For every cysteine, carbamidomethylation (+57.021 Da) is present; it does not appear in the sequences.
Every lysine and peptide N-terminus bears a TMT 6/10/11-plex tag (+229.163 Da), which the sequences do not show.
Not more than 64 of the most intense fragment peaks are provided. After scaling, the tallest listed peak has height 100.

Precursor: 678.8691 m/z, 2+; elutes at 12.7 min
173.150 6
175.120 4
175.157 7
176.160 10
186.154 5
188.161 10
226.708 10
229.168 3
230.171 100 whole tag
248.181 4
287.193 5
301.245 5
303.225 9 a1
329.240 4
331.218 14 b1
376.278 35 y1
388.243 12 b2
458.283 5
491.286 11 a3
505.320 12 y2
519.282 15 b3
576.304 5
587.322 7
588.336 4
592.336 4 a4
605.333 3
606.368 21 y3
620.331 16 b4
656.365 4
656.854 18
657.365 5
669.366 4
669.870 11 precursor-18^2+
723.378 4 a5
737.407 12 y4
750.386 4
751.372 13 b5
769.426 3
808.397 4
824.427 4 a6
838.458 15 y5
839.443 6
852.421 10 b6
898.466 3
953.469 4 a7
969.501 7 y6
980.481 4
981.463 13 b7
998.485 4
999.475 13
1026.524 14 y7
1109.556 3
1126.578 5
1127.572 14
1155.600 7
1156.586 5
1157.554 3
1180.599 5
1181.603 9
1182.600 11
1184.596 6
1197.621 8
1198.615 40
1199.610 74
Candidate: TGMTMTEK [0.90]
Monoisotopic mass: 1355.7195 Da
Precursor mass error: +3.1 ppm
Bond coverage: 7 of 7
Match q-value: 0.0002
Further peaks fit a co-eluting peptide: VEEYTEK/2 at m/z 678.38, with b2 458.283, b3 587.322, b4 750.386, y4 769.426, y5 898.466, b6 980.481

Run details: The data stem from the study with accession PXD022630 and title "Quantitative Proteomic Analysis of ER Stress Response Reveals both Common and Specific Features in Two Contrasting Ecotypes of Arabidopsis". Sample from Arabidopsis thaliana. Conditions of this sample: material: whole seedlings. The protease here was trypsin. Mass spectrometer Q Exactive, fragmentation HCD.